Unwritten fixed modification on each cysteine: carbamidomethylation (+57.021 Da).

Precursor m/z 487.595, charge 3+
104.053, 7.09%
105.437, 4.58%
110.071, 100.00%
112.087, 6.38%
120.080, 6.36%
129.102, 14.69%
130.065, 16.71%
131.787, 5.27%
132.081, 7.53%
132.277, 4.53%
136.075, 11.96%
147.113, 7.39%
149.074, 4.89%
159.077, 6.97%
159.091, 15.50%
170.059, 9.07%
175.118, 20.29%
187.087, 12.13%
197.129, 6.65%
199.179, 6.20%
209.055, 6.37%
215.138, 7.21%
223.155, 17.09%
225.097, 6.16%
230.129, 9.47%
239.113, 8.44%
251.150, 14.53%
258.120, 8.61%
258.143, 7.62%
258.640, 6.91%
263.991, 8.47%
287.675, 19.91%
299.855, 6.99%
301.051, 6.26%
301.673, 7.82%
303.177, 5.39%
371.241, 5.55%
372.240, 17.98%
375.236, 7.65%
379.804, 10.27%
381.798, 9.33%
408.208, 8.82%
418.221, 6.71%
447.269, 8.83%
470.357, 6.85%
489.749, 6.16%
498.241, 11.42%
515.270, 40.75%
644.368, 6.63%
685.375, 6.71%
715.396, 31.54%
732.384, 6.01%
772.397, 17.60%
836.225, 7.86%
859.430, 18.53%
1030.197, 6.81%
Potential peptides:
1. HLLTHSSGLPGWR (firm)
Modified residues: none
Bonds covered: 7 of 12
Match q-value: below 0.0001
Protein's organism: Nitrospira moscoviensis
Neutral mass: 1459.763 Da
Residues the ladder does not order: H1-L2, L3-H5, G8-L9, G11-W12
Marked peaks: imm. H 110.071, imm. R-17 112.087, imm. W 159.091, y1 175.118, int(LT-18) 197.129, int(LT) 215.138, a2 223.155, int(HS) 225.097, int(TH) 239.113, b2 251.150, y4^2 258.143, b5^2 301.673, b8-18^2 408.208, y3 418.221, b4-18 447.269, y9-18^2 489.749, y4-17 498.241, y4 515.270, y6 685.375, y7 772.397, y8 859.430

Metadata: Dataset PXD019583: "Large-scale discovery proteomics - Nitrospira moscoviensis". The origin of the sample is Nitrospira moscoviensis. Recorded for this sample: run type: fraction series; strain: M-1; genome: NZ_CP011801.1; material: cells; medium: NOB mineral salts medium with nitrite; setting: membrane bioreactor, steady state; extract: soluble protein fraction, high pH reversed-phase fractionated; fraction: high pH fraction 8. The digestion used trypsin. The instrument used was Q Exactive.